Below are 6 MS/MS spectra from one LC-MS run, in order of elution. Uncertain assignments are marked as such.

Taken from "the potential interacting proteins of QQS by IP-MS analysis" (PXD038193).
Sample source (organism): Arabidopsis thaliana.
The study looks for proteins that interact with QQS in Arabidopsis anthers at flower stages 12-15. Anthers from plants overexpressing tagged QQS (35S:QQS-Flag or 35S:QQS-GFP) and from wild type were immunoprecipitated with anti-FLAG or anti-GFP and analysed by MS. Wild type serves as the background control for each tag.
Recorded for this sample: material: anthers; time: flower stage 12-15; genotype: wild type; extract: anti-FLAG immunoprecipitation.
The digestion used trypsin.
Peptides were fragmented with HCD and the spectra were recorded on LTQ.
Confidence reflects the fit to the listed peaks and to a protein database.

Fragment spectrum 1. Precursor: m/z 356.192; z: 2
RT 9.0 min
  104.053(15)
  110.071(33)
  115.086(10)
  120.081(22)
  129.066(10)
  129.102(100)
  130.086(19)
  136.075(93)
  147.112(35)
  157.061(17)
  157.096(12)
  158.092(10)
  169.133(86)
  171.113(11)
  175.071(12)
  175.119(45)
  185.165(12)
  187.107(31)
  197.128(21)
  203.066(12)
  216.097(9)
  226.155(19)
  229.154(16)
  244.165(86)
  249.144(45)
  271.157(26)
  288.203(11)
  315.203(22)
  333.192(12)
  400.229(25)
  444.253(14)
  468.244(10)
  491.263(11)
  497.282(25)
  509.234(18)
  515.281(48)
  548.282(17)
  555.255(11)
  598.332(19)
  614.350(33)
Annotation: 175.119 [y1], 249.144 [y5^2], 187.107 [a2], 400.229 [y4], 497.282 [y5], 158.092 [y1-17]
Possible identities:
1) DVPGAPR (90%)
Formula: C30H50N10O10; Monoisotopic mass: 710.3711 Da

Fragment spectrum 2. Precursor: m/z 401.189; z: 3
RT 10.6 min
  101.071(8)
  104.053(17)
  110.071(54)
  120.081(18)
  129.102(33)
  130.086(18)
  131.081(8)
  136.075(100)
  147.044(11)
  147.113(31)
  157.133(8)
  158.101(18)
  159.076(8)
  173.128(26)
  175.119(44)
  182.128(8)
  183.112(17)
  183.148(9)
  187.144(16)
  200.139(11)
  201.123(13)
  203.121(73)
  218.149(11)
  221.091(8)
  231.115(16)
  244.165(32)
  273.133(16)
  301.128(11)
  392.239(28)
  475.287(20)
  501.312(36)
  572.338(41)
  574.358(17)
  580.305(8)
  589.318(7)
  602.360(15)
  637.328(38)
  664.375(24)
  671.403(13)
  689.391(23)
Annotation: 110.071 [immonium H], 129.102 [y1-18], 244.165 [a3], 147.113 [y1], 130.086 [y1-17], 159.076 [b2], 131.081 [a2]
Possible identities:
1) ASIDEHEC(+57.02)LK (60%)

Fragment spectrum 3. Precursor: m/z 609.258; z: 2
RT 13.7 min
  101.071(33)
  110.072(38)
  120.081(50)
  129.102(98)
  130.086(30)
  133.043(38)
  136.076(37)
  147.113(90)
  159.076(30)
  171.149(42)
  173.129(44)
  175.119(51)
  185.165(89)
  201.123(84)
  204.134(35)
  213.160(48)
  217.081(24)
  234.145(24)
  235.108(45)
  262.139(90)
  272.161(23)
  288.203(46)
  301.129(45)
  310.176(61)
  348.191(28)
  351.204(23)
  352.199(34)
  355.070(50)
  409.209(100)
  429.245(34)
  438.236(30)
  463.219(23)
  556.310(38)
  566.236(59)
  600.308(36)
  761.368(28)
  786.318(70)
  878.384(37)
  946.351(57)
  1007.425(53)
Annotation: 786.318 [y7], 566.236 [y5], 946.351 [y8], 175.119 [y1], 133.043 [immonium C(cam)], 136.076 [immonium Y], 159.076 [b2], 272.161 [b3]
Possible identities:
1) TGLC(+57.02)GYGSSC(+57.02)R (99%)
Formula: C47H76N16O18S2; Monoisotopic mass: 1216.4965 Da

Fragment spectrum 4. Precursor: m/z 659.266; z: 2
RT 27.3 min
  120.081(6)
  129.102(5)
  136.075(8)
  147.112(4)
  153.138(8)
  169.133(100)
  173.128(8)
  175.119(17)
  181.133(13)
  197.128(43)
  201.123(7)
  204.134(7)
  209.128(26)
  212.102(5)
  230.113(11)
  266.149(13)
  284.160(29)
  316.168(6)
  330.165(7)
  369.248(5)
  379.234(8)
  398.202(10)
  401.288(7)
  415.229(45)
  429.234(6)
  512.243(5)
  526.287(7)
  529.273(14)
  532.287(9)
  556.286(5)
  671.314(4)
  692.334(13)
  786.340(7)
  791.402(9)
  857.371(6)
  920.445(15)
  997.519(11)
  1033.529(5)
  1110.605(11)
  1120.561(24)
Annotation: 175.119 [y1], 786.340 [y6], 120.081 [immonium F], 857.371 [y7], 556.286 [y4], 671.314 [y5]
Possible identities:
1) EDDTADDFSFR (90%)
Formula: C55H76N14O24; Monoisotopic mass: 1316.5157 Da

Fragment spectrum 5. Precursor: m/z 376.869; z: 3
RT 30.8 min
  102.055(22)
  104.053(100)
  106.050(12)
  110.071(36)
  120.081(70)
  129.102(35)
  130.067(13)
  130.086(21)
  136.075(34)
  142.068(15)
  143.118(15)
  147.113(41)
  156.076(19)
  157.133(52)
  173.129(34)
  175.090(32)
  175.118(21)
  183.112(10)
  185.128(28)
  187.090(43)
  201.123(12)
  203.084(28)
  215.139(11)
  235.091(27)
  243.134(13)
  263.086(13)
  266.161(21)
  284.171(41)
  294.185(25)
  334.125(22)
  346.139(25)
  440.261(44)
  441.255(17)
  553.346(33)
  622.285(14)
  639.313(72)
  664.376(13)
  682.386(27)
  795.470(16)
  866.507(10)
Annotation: 104.053 [immonium M], 440.261 [y4], 284.171 [y2], 147.113 [y1], 110.071 [immonium H], 129.102 [y1-18], 553.346 [y5], 682.386 [y6], 235.091 [a2], 334.125 [b3], 102.055 [immonium E], 130.086 [y1-17], 266.161 [y2-18], 795.470 [y7], 664.376 [y6-18], 263.086 [b2], 866.507 [y8]
Possible identities:
1) MMALELGVHK (65%)
2) MMAIELGVHK (35%)

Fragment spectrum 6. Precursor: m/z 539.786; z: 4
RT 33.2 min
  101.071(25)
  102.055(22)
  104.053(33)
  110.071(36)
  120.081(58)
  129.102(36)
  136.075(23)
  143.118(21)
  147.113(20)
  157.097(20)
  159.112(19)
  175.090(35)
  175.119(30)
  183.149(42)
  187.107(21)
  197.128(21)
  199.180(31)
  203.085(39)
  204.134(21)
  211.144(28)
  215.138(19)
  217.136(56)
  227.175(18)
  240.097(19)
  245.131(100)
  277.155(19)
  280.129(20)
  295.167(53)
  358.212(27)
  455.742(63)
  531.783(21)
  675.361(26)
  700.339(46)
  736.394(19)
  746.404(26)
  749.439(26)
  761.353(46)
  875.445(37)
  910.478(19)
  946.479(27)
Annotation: 110.071 [immonium H], 175.119 [y1], 749.439 [y6], 101.071 [immonium Q], 102.055 [immonium E], 187.107 [b2], 159.112 [a2], 736.394 [y12^2]
Possible identities:
1) VSEQQLNQLEHTPQHLVR (60%)